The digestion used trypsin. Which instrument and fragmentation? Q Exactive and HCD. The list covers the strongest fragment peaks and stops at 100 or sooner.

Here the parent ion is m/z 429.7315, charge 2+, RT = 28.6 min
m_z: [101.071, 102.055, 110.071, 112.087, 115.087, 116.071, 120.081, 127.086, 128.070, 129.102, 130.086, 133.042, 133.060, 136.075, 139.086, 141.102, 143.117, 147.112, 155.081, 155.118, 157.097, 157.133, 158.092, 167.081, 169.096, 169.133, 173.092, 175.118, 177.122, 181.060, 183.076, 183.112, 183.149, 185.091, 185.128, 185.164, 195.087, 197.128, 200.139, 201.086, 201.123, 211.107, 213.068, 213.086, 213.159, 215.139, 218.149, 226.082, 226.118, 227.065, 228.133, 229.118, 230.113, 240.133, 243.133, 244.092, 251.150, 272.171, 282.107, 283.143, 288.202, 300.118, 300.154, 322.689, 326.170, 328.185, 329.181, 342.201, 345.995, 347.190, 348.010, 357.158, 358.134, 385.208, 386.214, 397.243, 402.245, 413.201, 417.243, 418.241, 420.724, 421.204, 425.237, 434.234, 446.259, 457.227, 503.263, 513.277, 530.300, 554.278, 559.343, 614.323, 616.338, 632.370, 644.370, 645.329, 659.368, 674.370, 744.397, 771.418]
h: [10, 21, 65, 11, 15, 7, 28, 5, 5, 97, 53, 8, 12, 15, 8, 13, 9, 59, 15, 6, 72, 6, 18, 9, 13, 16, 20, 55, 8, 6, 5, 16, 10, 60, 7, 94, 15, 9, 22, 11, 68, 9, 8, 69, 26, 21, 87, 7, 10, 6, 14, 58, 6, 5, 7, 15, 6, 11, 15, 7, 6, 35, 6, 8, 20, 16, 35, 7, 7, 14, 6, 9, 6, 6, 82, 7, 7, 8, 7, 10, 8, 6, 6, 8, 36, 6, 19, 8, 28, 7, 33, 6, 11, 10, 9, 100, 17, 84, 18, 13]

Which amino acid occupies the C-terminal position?
K = lysine.

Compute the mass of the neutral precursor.
857.448 Da, calculated as (m/z − 1.00728) × 2.

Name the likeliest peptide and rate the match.
SPDLVEAK
Match probability: 99%
Alternative assignments: n/a

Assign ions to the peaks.
y1 = 147.112; y2 = 218.149; y3 = 347.190; y4 = 446.259; y5 = 559.343; y6 = 674.370; y7 = 771.418; y7^2+ = 386.214; b2 = 185.091; b3 = 300.118; b4 = 413.201; y1-H2O = 129.102; y1-NH3 = 130.086; y2-H2O = 200.139; y2-NH3 = 201.123; y3-H2O = 329.181; b2-H2O = 167.081; b3-H2O = 282.107; a2 = 157.097; a4 = 385.208; precursor-H2O^2+ = 420.724; internal VEA = 300.154; internal PDL = 326.170; internal DLV = 328.185; internal LVE = 342.201; internal PDLV = 425.237; internal DLVE = 457.227; internal PDLVE = 554.278; imm(E) = 102.055

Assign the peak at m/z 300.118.
The signal at m/z 300.118 corresponds to b3, namely the first 3 residues (SPD), charge 1+.

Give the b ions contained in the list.
b2, b3 and b4.